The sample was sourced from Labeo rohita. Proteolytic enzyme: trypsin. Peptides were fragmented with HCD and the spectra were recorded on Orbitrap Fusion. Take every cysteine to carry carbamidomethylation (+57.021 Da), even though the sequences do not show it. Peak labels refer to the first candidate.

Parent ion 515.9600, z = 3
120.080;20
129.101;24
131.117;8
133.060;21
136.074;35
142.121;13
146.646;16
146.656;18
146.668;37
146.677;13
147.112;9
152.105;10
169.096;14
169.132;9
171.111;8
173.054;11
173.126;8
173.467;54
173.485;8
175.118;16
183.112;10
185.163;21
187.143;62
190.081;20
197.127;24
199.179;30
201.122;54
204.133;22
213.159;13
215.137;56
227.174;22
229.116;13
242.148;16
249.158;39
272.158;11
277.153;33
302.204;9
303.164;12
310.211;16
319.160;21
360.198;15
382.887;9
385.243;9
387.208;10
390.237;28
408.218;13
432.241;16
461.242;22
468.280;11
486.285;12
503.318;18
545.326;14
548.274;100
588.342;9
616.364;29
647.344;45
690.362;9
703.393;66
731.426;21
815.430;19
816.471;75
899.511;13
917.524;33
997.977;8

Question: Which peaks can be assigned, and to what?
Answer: y(1) (175.118); y(3) (360.198); y(4) (461.242); y(5) (548.274); y(6) (647.344); y(8) (815.430); y(8)^2+ (408.218); b(2) (277.153); b(3) (390.237); b(4) (503.318); b(6) (731.426); b(8) (899.511); a(2) (249.158); immonium Y (136.074)

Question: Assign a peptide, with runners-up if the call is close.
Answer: {"YIIILDPAVSTGQR": "99%"}
Likely co-fragmented peptide: LTLSALIDGK [z=2] - y(1) (147.112); y(2) (204.133); b(2) (215.137); y(3) (319.160); y(4) (432.241); b(5) (486.285); y(5) (545.326); y(6) (616.364); y(7) (703.393); y(8) (816.471); y(9) (917.524)